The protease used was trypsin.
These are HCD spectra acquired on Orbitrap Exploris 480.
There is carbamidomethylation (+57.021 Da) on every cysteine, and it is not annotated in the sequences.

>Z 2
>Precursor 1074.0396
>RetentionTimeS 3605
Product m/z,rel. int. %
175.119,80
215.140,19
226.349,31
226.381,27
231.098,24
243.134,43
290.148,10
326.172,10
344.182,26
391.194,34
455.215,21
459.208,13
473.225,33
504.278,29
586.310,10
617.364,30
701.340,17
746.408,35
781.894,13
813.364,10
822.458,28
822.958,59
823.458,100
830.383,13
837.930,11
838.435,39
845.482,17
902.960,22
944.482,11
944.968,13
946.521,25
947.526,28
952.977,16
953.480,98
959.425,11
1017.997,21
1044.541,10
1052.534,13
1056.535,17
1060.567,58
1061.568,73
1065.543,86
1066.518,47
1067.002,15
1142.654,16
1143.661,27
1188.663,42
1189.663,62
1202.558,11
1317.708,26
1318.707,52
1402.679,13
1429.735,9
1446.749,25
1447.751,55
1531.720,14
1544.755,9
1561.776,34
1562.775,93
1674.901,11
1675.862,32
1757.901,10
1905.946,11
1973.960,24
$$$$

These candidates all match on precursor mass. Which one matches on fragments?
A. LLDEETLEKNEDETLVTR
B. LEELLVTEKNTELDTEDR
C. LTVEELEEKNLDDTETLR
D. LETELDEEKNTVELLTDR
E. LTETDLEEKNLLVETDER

Choose D, LETELDEEKNTVELLTDR.

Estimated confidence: 99%
Ion assignments:
- 175.119: y1
- 215.140: a2
- 231.098: internal ET
- 243.134: b2
- 290.148: y2
- 326.172: b3-H2O
- 344.182: b3
- 391.194: y3
- 455.215: b4-H2O
- 459.208: internal TELD
- 473.225: b4
- 504.278: y4
- 586.310: b5
- 617.364: y5
- 701.340: b6
- 746.408: y6
- 830.383: b7
- 837.930: y14^2
- 845.482: y7
- 946.521: y8
- 947.526: y8 iso1
- 952.977: y16^2
- 959.425: b8
- 1060.567: y9
- 1061.568: y9 iso1
- 1188.663: y10
- 1189.663: y10 iso1
- 1317.708: y11
- 1429.735: y12-NH3
- 1446.749: y12
- 1544.755: y13-NH3
- 1561.776: y13